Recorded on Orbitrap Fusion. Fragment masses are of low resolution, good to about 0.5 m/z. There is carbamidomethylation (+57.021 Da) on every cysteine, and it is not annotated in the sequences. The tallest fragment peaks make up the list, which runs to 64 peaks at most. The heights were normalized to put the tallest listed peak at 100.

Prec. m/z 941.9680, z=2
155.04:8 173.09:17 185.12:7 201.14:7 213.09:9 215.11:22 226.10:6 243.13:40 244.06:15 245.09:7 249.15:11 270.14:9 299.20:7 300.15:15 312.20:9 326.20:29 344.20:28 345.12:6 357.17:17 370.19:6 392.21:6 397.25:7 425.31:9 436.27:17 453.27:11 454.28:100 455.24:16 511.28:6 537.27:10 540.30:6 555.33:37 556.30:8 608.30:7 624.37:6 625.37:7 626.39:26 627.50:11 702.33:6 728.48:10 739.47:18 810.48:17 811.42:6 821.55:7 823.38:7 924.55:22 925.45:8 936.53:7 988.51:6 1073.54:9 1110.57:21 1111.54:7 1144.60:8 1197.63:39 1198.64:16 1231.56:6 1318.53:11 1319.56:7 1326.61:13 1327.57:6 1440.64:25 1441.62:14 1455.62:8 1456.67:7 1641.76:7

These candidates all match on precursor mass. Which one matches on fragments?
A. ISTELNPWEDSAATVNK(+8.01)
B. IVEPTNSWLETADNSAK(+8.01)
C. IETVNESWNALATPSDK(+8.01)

Answer: C
In terms of matched b and y ions, the counts are 3 for A, 5 for B and 17 for C.

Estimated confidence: 99%
What each peak is: [(155.04, "y1"), (215.11, "a2"), (226.10, "b2-NH3"), (243.13, "b2"), (270.14, "y2"), (326.20, "b3-H2O"), (344.20, "b3"), (357.17, "y3"), (425.31, "b4-H2O"), (436.27, "y4-H2O"), (454.28, "y4"), (455.24, "y4 isotope"), (537.27, "y5-H2O"), (540.30, "b5-NH3"), (555.33, "y5"), (556.30, "y5 isotope"), (608.30, "y6-H2O"), (626.39, "y6"), (627.50, "y6 isotope"), (739.47, "y7"), (810.48, "y8"), (811.42, "y8 isotope"), (924.55, "y9"), (925.45, "y9 isotope"), (1073.54, "b9"), (1110.57, "y10"), (1111.54, "y10 isotope"), (1144.60, "b10"), (1197.63, "y11"), (1198.64, "y11 isotope"), (1326.61, "y12"), (1327.57, "y12 isotope"), (1440.64, "y13"), (1441.62, "y13 isotope")]